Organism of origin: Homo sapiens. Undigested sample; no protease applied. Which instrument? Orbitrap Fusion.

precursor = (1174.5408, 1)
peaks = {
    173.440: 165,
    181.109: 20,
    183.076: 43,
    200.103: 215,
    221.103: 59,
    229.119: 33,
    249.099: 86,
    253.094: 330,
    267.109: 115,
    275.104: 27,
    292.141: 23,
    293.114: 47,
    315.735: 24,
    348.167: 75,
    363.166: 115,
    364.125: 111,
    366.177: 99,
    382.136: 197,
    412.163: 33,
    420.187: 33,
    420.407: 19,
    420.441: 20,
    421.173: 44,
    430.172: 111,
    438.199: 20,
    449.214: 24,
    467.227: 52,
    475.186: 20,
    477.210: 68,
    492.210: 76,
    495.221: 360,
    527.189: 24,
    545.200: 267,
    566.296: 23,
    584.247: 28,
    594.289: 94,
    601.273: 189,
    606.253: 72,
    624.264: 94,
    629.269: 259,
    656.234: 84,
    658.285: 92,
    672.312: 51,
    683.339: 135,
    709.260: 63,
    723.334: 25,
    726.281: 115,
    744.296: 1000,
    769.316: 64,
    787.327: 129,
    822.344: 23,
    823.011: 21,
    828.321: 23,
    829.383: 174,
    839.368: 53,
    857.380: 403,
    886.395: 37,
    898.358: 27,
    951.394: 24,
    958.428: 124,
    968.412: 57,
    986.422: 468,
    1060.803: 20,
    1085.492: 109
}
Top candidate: AQYEHDLEVA, probability 99%
Calculated mass: 1173.5302 Da | Error: +2.8 ppm | Explained intensity: 76% | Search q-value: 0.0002 | Source protein: GTP-binding nuclear protein Ran (RAN, P62826) | Residues: 195-204 | Protein's organism: Homo sapiens | Observed mass: 1173.534 Da | Order not shown by the fragments: A1-Q2
Peak assignments:
200.103 → b2
229.119 → int. DL
249.099 → int. EH-H2O
253.094 → int. HD
267.109 → int. EH
275.104 → int. YE-H2O
293.114 → int. YE
363.166 → b3
364.125 → int. EHD-H2O
366.177 → int. HDL
382.136 → int. EHD
412.163 → int. YEH-H2O
421.173 → int. QYE
430.172 → int. YEH
492.210 → b4
495.221 → int. EHDL
545.200 → int. YEHD
601.273 → a5
629.269 → b5
683.339 → y6
726.281 → b6-H2O
744.296 → b6
829.383 → a7
839.368 → b7-H2O
857.380 → b7
958.428 → a8
968.412 → b8-H2O
986.422 → b8
1085.492 → b9